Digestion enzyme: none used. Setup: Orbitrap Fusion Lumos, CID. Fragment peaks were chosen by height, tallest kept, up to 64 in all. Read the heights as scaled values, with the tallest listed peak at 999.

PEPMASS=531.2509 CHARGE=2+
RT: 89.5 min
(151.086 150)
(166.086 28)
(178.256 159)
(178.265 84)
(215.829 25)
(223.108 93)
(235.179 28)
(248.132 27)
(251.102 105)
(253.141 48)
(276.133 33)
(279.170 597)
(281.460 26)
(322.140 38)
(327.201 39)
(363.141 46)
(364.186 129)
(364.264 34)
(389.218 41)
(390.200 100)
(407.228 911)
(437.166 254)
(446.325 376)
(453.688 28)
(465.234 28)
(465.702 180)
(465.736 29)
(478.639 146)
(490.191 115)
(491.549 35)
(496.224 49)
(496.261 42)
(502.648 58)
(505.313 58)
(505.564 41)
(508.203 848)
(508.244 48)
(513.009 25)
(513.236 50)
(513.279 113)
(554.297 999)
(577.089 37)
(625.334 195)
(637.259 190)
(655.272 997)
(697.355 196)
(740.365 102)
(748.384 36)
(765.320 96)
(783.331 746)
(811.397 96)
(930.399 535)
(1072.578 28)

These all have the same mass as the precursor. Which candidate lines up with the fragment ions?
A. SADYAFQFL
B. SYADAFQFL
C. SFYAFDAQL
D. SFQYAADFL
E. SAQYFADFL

The answer is B. Matching the b and y ions to the spectrum gives 9 for A, 13 for B, 1 for C, 4 for D and 4 for E.

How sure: 99%
Annotated peaks: 554.297 y4; 655.272 b6; 407.228 y3; 508.203 b5; 783.331 b7; 279.170 y2; 930.399 b8; 437.166 b4; 625.334 y5; 637.259 b6-H2O; 490.191 b5-H2O; 251.102 b2; 740.365 y6; 390.200 y3-NH3; 811.397 y7; 765.320 b7-H2O; 223.108 a2; 389.218 y3-H2O; 322.140 b3; 276.133 internal FQ